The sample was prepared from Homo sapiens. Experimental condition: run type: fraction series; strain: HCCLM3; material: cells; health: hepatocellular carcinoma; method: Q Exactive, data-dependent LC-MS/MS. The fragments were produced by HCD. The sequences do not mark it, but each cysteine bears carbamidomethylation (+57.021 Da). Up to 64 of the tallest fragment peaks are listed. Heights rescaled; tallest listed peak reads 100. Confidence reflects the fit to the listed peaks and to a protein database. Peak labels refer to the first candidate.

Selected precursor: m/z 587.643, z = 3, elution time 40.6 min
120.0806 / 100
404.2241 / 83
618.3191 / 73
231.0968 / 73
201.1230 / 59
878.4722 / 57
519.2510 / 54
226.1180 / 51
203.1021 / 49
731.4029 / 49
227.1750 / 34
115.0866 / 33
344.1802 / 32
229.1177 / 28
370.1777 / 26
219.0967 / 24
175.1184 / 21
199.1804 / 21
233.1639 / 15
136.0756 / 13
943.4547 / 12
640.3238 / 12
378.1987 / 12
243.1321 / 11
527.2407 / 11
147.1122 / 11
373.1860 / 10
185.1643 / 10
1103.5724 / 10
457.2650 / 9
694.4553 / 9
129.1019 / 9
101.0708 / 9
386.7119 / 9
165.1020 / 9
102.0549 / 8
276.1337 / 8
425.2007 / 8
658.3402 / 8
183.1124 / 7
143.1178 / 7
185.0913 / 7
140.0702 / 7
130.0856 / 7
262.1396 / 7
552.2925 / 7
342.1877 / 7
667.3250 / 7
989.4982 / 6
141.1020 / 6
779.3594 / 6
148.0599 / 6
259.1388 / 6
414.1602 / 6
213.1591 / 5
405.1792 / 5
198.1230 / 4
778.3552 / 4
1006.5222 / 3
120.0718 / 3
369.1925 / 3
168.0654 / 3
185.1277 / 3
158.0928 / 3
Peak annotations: 175.1184 (y1 +R), 404.2241 (y4 +GAT), 519.2510 (y5 +D), 618.3191 (y6 +V), 731.4029 (y7 +I), 878.4722 (y8 +F), 1006.5222 (y9 +Q), 1103.5724 (y10 +P), 552.2925 (y10^2+), 231.0968 (b2 +TE), 344.1802 (b3 +L), 457.2650 (b4 +L), 658.3402 (b6 +SN), 158.0928 (y1-NH3), 259.1388 (y2-NH3), 165.1020 (y3-H2O^2+), 989.4982 (y9-NH3), 640.3238 (b6-H2O), 203.1021 (a2), 183.1124 (int. LS-H2O), 185.1643 (int. IV-CO), 198.1230 (int. PQ-CO), 199.1804 (int. LL-CO), 201.1230 (int. LS), 213.1591 (int. IV), 226.1180 (int. PQ), 227.1750 (int. LL), 243.1321 (int. EL), 276.1337 (int. QF), 373.1860 (int. PQF), 101.0708 (immonium Q), 102.0549 (immonium E), 120.0806 (immonium F)
Possible sequences:
- TELLSNPQFIVDGATR [high]
Chemical formula: C77H125N21O26
Theoretical neutral mass: 1759.9105 Da
Explained intensity: 74%
Protein match: Calpain-1 catalytic subunit (CAPN1, P07384)
Residues: 89-104
Precursor neutral mass: 1759.907 Da
Order not fixed by the main ion series: T1-E2, S5-N6, G13-T15